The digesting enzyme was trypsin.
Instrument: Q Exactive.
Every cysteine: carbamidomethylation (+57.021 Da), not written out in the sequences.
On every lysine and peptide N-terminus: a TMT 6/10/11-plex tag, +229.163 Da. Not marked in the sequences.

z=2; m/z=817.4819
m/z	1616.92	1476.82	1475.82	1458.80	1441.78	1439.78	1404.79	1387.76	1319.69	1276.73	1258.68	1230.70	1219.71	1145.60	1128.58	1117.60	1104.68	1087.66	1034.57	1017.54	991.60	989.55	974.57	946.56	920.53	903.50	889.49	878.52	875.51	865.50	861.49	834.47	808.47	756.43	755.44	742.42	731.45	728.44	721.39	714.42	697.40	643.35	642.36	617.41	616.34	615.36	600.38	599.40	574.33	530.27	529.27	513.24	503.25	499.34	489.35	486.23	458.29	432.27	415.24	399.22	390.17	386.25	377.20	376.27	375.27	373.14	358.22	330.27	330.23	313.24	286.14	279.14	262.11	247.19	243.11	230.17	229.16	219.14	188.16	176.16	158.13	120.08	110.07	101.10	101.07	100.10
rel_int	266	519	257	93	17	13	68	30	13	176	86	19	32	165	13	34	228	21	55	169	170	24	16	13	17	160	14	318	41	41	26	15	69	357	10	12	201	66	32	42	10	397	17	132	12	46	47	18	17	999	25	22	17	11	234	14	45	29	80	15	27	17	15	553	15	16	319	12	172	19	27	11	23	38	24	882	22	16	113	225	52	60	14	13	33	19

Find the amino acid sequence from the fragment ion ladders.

Precursor (2+) at m/z 817.4819: neutral mass 1632.949 Da.

In the y series, reading runs from the C-terminus and begins at water plus a proton (19.018):
y1 376.27: +357.25 = K(+229.16)
y2 489.35: +113.08 = L/I
y3 617.41: +128.06 = Q
y4 731.45: +114.04 = N
y5 878.52: +147.07 = F
y6 991.60: +113.08 = L/I
y7 1104.68: +113.08 = L/I
y8 1219.71: +115.03 = D
y9 1276.73: +57.02 = G
Gap from the last y ion to MH+: 357.23 = Q with the terminal +229.16

b series, read from the N-terminus, beginning at a proton (1.007):
b1 358.22: +357.21 = Q with the terminal +229.16
b2 415.24: +57.02 = G
b3 530.27: +115.03 = D
b4 643.35: +113.08 = L/I
b5 756.43: +113.08 = L/I
b6 903.50: +147.07 = F
b7 1017.54: +114.04 = N
b8 1145.60: +128.06 = Q
b9 1258.68: +113.08 = L/I
Gap between the last b ion and the whole peptide (MH+, less water): 357.27 = K(+229.16)

Sequence matched: QGDIIFNQLK (theoretical mass 1632.960 Da). These steps cannot tell L from I.

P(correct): 99%
Peak labels: 376.27 y1, 489.35 y2, 617.41 y3, 731.45 y4, 878.52 y5, 991.60 y6, 1104.68 y7, 1219.71 y8, 1276.73 y9, 358.22 b1, 415.24 b2, 530.27 b3, 643.35 b4, 756.43 b5, 903.50 b6, 1017.54 b7, 1145.60 b8, 1258.68 b9, 599.40 y3-H2O, 600.38 y3-NH3, 714.42 y4-NH3, 861.49 y5-NH3, 974.57 y6-NH3, 1087.66 y7-NH3, 513.24 b3-NH3, 1128.58 b8-NH3, 330.23 a1, 615.36 a4, 728.44 a5, 875.51 a6, 989.55 a7, 1117.60 a8, 1230.70 a9, 808.47 prec-H2O^2, 243.11 int(NQ), 262.11 int(FN), 286.14 int(GDI), 390.17 int(FNQ), 399.22 int(GDII), 503.25 int(IFNQ), 101.07 Imm-Q, 120.08 Imm-F, 230.17 intact tag